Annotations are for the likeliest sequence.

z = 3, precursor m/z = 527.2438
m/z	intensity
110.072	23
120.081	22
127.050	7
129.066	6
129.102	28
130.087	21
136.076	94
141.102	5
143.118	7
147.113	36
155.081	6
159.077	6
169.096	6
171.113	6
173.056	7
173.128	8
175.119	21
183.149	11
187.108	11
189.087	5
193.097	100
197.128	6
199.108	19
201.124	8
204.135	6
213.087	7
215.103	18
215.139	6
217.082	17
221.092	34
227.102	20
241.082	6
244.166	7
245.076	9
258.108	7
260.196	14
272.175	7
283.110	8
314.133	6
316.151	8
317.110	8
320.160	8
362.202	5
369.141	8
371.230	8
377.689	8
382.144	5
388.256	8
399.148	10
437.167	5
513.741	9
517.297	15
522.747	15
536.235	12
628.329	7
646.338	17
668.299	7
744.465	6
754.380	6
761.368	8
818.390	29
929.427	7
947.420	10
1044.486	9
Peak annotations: 147.113 = y1 +K; 260.196 = y2 +L; 388.256 = y3 +Q; 517.297 = y4 +E; 646.338 = y5 +E; 761.368 = y6 +D; 818.390 = y7 +G; 1044.486 = y9 +PE; 522.747 = y9(2+); 221.092 = b2 +GY; 320.160 = b3 +V; 536.235 = b5 +DT; 129.102 = y1-H2O; 130.087 = y1-NH3; 371.230 = y3-NH3; 628.329 = y5-H2O; 929.427 = y8-H2O; 513.741 = y9-H2O(2+); 193.097 = a2; 171.113 = int(TP-CO); 173.056 = int(GD); 187.108 = int(VD-CO); 189.087 = int(DT-CO); 199.108 = int(TP); 215.103 = int(VD); 217.082 = int(DT); 227.102 = int(PE); 245.076 = int(DE); 258.108 = int(EQ); 314.133 = int(DTP); 316.151 = int(VDT); 136.076 = Imm-Y
Best hit: GYVDTPEGDEEQLK
Confidence: 99%
Calculated monoisotopic mass: 1578.7049 Da; Share of listed intensity explained: 70%; Order not shown by the fragments: G1-Y2, D4-T5, P6-E7

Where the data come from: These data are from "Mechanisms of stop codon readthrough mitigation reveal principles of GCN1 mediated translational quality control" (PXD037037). Species in the dataset: Caenorhabditis elegans and Homo sapiens. The protease here was trypsin. Acquired on Q Exactive HF with HCD.